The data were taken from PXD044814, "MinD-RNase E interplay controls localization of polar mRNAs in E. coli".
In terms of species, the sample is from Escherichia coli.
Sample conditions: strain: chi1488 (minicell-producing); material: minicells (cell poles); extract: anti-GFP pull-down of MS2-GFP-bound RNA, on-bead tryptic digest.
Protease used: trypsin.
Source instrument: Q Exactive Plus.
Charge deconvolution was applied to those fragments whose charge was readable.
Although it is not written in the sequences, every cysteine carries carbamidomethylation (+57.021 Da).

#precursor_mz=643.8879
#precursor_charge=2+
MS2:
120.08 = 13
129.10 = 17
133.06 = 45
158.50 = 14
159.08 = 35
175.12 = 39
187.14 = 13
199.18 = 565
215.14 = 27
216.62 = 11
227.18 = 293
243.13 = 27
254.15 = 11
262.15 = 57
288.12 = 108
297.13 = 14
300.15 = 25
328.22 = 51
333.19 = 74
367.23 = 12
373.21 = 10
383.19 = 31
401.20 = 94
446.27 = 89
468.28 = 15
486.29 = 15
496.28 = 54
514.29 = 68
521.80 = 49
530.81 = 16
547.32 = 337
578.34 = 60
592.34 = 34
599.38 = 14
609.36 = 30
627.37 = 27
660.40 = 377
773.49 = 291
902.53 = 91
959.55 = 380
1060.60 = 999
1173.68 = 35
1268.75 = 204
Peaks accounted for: y1 +R 175.12; y2 +S 262.15; y3 +A 333.19; y4 +L 446.27; y5 +T 547.32; y6 +L 660.40; y7 +L 773.49; y8 +E 902.53; y9 +G 959.55; y10 +T 1060.60; y10(2+) 530.81; y11 +L 1173.68; b2 +LL 227.18; b3 +T 328.22; b5 +GE 514.29; b6 +L 627.37; y10-H2O(2+) 521.80; y11-H2O(2+) 578.34; b4-H2O 367.23; b5-H2O 496.28; b6-H2O 609.36; a2 199.18; a5 486.29; a6 599.38; internal TG 159.08; internal LT-CO 187.14; internal LT 215.14; internal EL 243.13; internal TGE 288.12; internal GEL 300.15; internal TLAS 373.21; internal LTGE 401.20
Sequences that fit:
  LLTGELLTLASR: firm
Backbone bonds with an ion: 11 of 11; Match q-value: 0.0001; Protein: Beta-lactamase (blaTEM-1, Q4AE67); Location: 191-202; Stretches of unproven order: none